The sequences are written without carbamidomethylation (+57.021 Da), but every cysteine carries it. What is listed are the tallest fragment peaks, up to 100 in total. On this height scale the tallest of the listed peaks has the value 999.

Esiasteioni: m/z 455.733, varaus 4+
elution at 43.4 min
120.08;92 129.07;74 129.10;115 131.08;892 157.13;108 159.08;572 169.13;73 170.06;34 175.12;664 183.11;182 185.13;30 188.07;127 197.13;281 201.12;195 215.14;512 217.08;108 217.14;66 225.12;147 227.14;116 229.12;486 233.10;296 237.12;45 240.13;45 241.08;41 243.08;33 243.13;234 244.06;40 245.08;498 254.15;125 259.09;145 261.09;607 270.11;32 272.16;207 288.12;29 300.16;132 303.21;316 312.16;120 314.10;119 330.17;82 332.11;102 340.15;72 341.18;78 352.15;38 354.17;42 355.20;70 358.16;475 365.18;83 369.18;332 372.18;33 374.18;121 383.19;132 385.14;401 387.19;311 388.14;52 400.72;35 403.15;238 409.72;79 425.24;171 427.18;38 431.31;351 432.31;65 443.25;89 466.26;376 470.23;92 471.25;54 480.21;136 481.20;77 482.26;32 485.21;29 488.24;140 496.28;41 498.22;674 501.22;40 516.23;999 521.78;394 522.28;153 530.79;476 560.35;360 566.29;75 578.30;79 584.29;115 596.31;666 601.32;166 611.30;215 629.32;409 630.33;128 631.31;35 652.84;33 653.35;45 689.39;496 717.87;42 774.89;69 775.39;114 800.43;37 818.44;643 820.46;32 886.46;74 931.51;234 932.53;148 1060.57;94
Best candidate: SALDEIMEIEEEKKR
How sure: 99%
PTMs: none
Molecular formula: C76H130N20O29S
Source protein: DNA/RNA-binding protein KIN17 (KIN, O60870)
Position in protein: 259-273
Measured neutral mass: 1818.903 Da
What each peak is:
* 131.08 = a2
* 157.13 = internal AL-28
* 159.08 = b2
* 175.12 = y1
* 185.13 = internal AL
* 201.12 = internal LD-28
* 215.14 = internal EI-28
* 217.08 = internal DE-28
* 225.12 = internal EI-18
* 229.12 = internal LD
* 233.10 = internal ME-28
* 241.08 = internal EE-18
* 243.08 = internal ME-18
* 243.13 = internal EI
* 245.08 = internal DE
* 254.15 = b3-18
* 259.09 = internal EE
* 261.09 = internal ME
* 272.16 = b3
* 300.16 = internal ALD
* 303.21 = y2
* 340.15 = internal LDE-18
* 354.17 = internal EIE-18
* 358.16 = internal LDE
* 369.18 = b4-18
* 372.18 = internal EIE
* 374.18 = internal EIM
* 387.19 = b4
* 400.72 = y6-18(2+)
* 409.72 = y6(2+)
* 431.31 = y3
* 466.26 = y7(2+)
* 488.24 = a5
* 498.22 = b5-18
* 501.22 = internal EIEE
* 516.23 = b5
* 521.78 = y8-18(2+)
* 522.28 = y8-17(2+)
* 530.79 = y8(2+)
* 560.35 = y4
* 578.30 = y14(3+)
* 596.31 = y9(2+)
* 601.32 = a6
* 611.30 = b6-18
* 629.32 = b6
* 652.84 = y10(2+)
* 689.39 = y5
* 774.89 = y12(2+)
* 775.39 = y12(2+) 13C
* 800.43 = y6-18
* 818.44 = y6
* 931.51 = y7
* 1060.57 = y8

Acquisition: This sample is of Homo sapiens origin. Enzymatic digestion was performed using trypsin. Fragmentation was carried out by HCD.